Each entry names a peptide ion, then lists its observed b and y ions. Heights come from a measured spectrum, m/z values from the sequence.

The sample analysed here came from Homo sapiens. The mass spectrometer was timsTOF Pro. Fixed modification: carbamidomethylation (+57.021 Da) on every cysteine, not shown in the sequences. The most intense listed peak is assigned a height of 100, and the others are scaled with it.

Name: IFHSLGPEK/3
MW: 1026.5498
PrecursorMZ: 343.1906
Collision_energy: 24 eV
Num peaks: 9
276.155 75 y2
373.208 65 y3
384.206 63 y7++
398.219 38 b3
430.230 49 y4
485.251 45 b4
543.314 41 y5
630.346 100 y6
767.405 43 y7

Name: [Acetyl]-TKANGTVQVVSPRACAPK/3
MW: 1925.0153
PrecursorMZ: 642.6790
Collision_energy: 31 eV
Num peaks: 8
244.166 69 y2
315.203 54 y3
514.262 20 b5
690.883 59 b13++
702.372 68 y6
806.417 41 b15++
841.936 59 b16++
842.437 100 b8

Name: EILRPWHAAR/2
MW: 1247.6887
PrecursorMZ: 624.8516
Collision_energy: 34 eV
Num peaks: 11
243.134 57 b2
317.193 69 y3
454.252 42 y4
512.319 100 b4
609.372 42 b5
640.331 11 y5
737.384 86 y6
795.451 40 b6
893.485 47 y7
1003.547 27 b8
1074.584 52 b9

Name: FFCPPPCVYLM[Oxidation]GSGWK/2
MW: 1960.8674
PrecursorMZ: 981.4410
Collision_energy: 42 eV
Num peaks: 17
295.144 33 b2
390.214 23 y3
455.175 100 b3
477.246 33 y4
534.267 25 y5
552.228 12 b4
649.280 33 b5
681.302 39 y6
746.333 32 b6
794.387 38 y7
906.364 27 b7
957.450 14 y8
1056.518 12 y9
1313.602 22 y11
1410.654 22 y12
1507.707 13 y13
1667.738 23 y14

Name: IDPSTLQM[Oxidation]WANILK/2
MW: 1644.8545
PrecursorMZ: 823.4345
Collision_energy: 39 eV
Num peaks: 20
229.118 40 b2
260.197 33 y2
373.281 35 y3
413.203 81 b4
487.324 35 y4
514.251 100 b5
558.361 18 y5
627.335 55 b6
744.440 44 y6
755.393 30 b7
891.476 30 y7
902.429 54 b8
1019.534 18 y8
1088.508 26 b9
1132.618 30 y9
1159.545 21 b10
1233.666 16 y10
1320.698 17 y11
1386.672 29 b12
1417.751 7 y12

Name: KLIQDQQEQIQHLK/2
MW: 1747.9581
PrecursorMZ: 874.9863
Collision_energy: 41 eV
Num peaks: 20
242.186 40 b2
260.197 39 y2
355.270 38 b3
397.256 75 y3
483.329 56 b4
525.314 71 y4
598.356 100 b5
638.398 54 y5
726.414 52 b6
766.457 19 y6
854.473 27 b7
895.500 31 y7
983.516 39 b8
1023.558 20 y8
1111.574 35 b9
1151.617 19 y9
1224.658 10 b10
1266.644 34 y10
1352.717 16 b11
1507.786 19 y12

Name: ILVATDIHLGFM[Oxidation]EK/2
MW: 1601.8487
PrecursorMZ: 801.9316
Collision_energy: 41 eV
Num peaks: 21
227.175 80 b2
276.155 11 y2
326.244 94 b3
397.281 9 b4
423.191 20 y3
498.329 23 b5
570.259 35 y4
613.356 91 b6
627.281 100 y5
726.440 28 b7
740.365 68 y6
863.499 9 b8
877.424 35 y7
976.583 29 b9
990.508 39 y8
1105.535 44 y9
1180.672 17 b11
1206.582 40 y10
1277.620 50 y11
1327.708 22 b12
1376.688 9 y12

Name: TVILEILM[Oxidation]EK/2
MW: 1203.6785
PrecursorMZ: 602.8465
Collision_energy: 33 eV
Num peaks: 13
201.123 91 b2
276.155 30 y2
314.207 52 b3
423.191 100 y3
427.292 13 b4
536.275 38 y4
556.334 52 b5
649.359 61 y5
778.401 93 y6
891.486 34 y7
929.538 22 b8
1004.570 35 y8
1103.638 19 y9

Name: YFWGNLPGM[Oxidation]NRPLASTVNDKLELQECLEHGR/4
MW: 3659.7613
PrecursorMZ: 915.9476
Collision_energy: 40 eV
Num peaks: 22
232.140 55 y2
311.139 63 b2
369.199 70 y3
497.218 74 b3
498.242 79 y4
554.240 51 b4
611.326 47 y5
668.283 85 b5
692.338 89 y11++
725.340 47 b12++
771.357 100 y6
781.367 86 b6
813.899 53 y13++
878.420 24 b7
900.399 65 y7
911.441 50 b16++
1028.458 12 y8
1141.542 46 y9
1155.081 56 y20++
1270.584 34 y10
1392.182 72 y24++
1562.757 11 b13

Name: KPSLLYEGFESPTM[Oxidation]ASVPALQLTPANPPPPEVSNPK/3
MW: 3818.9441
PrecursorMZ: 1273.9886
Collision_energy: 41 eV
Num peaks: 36
244.166 42 y2
358.208 47 y3
434.232 45 y8++
445.241 60 y4
531.285 47 y10++
539.355 25 b5
672.351 61 y13++
673.352 55 y6
722.875 8 y14++
770.404 20 y7
831.461 53 b7
834.403 41 b15++
843.446 45 y16++
867.457 48 y8
899.989 40 y17++
927.453 58 b17++
964.510 38 y9
984.033 47 y19++
1011.498 50 b19++
1033.568 34 y20++
1035.551 34 b9
1061.563 66 y10
1077.084 89 y21++
1188.611 47 b22++
1239.135 100 b23++
1246.643 39 y12
1251.626 9 b11
1285.170 48 y25++
1323.180 31 b25++
1328.686 55 y26++
1343.695 9 y13
1380.202 35 b26++
1428.728 26 b27++
1444.743 10 y14
1638.828 26 b31++
1685.886 9 y16